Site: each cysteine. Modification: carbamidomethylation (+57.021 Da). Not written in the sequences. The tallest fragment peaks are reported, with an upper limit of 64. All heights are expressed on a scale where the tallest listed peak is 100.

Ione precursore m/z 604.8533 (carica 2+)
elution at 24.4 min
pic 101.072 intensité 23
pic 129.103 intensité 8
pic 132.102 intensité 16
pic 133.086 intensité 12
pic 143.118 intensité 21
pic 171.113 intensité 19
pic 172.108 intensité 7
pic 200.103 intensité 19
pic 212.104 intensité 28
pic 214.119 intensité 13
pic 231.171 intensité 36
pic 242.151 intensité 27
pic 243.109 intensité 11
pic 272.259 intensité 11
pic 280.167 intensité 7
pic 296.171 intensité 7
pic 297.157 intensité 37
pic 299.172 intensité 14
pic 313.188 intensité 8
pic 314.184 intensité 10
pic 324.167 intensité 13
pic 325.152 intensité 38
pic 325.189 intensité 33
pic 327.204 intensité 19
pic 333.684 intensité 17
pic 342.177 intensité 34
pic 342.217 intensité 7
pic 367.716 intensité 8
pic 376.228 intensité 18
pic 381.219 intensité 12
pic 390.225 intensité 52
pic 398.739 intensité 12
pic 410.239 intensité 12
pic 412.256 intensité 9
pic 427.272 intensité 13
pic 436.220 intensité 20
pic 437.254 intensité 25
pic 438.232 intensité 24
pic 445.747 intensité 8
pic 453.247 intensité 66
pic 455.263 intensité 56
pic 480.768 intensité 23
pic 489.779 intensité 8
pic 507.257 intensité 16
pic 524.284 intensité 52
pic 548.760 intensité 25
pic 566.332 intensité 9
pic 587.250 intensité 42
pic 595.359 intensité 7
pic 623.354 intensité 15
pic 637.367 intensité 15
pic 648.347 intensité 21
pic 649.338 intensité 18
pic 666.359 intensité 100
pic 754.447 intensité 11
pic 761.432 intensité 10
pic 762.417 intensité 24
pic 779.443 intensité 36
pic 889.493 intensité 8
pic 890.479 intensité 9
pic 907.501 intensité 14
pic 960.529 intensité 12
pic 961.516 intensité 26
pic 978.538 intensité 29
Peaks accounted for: 132.102: y1 | 231.171: y2 | 754.447: y7 | 243.109: b3 | 342.177: b4 | 455.263: b5 | 666.359: b7 | 779.443: b8 | 907.501: b9 | 978.538: b10 | 412.256: y4-18 | 324.167: b4-18 | 325.152: b4-17 | 437.254: b5-18 | 438.232: b5-17 | 648.347: b7-18 | 649.338: b7-17 | 761.432: b8-18 | 762.417: b8-17 | 889.493: b9-18 | 890.479: b9-17 | 960.529: b10-18 | 961.516: b10-17 | 101.072: a1 | 314.184: a4 | 143.118: internal AV-28 | 171.113: internal AV | 172.108: internal QA-28 | 200.103: internal QA | 212.104: internal PN | 214.119: internal GGV | 242.151: internal IQ | 299.172: internal QAV | 313.188: internal IQA | 325.189: internal LPN | 327.204: internal GGVL | 453.247: internal PNIQ | 524.284: internal PNIQA | 623.354: internal PNIQAV
Top hit: QGGVLPNIQAVL (99%)
Modified residues: none
Molecular formula: C54H93N15O16
Share of listed intensity explained: 70%
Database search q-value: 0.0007
Measured neutral mass: 1207.692 Da
Peptide ends: one end was not made by the enzyme

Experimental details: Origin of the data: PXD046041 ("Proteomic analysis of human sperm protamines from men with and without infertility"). Derived from Homo sapiens. Cleavage enzyme: chymotrypsin. The instrument was Orbitrap Fusion Lumos.